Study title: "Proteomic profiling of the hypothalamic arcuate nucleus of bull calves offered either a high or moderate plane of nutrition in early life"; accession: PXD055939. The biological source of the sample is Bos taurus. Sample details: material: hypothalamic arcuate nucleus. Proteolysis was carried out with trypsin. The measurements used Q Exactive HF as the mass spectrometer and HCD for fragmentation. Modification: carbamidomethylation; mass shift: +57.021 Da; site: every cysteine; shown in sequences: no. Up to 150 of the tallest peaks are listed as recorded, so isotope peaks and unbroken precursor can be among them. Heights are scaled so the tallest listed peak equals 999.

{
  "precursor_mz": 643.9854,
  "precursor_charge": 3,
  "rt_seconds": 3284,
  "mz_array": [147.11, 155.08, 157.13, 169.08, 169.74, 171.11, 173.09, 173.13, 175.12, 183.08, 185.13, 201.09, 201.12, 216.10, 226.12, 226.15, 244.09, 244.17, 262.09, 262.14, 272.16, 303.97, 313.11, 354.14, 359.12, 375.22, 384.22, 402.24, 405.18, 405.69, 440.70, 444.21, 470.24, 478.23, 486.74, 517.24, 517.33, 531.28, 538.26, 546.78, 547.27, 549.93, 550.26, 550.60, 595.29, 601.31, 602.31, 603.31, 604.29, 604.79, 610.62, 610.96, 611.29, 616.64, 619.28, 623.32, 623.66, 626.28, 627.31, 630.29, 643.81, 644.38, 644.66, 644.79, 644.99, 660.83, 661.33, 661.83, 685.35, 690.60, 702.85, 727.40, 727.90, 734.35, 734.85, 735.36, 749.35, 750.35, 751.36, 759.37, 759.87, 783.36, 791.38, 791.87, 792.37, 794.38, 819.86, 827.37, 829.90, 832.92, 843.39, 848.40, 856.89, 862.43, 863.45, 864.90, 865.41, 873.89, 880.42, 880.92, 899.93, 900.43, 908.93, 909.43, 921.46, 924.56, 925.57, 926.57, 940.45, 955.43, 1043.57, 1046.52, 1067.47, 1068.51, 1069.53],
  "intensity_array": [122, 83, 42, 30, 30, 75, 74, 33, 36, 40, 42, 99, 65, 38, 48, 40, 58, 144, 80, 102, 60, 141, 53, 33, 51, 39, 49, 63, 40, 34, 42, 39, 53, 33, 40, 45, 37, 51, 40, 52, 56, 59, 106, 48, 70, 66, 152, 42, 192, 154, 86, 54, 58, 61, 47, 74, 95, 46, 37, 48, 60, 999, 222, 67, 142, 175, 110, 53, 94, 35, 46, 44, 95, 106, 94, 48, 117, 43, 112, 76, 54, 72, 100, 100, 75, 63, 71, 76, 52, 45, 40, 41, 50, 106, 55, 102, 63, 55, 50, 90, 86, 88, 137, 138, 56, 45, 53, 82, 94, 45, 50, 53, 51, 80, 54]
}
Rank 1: LGTAMSHEIQLM(ox)AEGTPK
Certainty: 99%
Not ruled out: -
Molecular formula: C81H136N22O28S2
Monoisotopic mass: 1928.9336 Da
Intensity explained: 25%
Bond coverage: 14 of 17
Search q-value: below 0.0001
Observed mass: 1928.934 Da
Fragment ions: 147.11 y1, 171.11 b2, 226.15 y2-H2O, 244.17 y2, 272.16 b3, 354.14 int(SHE), 384.22 y4-H2O, 402.24 y4, 405.18 b8-H2O++, 405.69 b8-H2O++ isotope, 486.74 y9-H2O++, 531.28 y5, 602.31 y6, 603.31 y6 isotope, 685.35 y12++, 749.35 y7, 794.38 y14++, 827.37 b8, 829.90 y15++, 862.43 y8, 880.42 y16++, 880.92 y16++ isotope, 899.93 y17-H2O++, 900.43 y17-H2O++ isotope, 908.93 y17++, 909.43 y17++ isotope, 940.45 b9, 1068.51 b10